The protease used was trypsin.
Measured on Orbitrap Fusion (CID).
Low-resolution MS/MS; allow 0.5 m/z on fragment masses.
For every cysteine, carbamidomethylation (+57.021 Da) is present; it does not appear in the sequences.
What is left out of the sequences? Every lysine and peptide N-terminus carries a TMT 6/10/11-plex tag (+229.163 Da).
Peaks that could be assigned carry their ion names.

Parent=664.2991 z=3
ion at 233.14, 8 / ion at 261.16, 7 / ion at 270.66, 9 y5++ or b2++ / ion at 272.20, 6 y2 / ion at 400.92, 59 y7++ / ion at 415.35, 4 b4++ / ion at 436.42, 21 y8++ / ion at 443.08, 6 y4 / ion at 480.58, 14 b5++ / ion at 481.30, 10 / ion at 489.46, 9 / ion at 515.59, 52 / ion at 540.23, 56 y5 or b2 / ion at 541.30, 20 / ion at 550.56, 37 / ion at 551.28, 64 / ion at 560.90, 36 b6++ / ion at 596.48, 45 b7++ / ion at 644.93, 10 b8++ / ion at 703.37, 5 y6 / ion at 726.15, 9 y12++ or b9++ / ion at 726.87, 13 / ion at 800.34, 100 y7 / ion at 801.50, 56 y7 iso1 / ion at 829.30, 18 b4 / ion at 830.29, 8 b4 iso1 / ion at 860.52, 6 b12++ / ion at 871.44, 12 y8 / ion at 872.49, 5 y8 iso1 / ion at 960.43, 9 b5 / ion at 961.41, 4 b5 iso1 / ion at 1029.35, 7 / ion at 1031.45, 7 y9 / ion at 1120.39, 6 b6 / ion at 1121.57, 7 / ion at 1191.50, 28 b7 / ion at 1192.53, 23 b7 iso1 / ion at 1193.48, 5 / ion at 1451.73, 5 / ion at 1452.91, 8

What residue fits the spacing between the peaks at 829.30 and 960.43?
The separation is 131.13, consistent with methionine (M) at residue mass 131.04.

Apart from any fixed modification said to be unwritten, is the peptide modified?
No, none to report.

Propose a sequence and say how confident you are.
FYCEMCAPYPGNPR (0.99)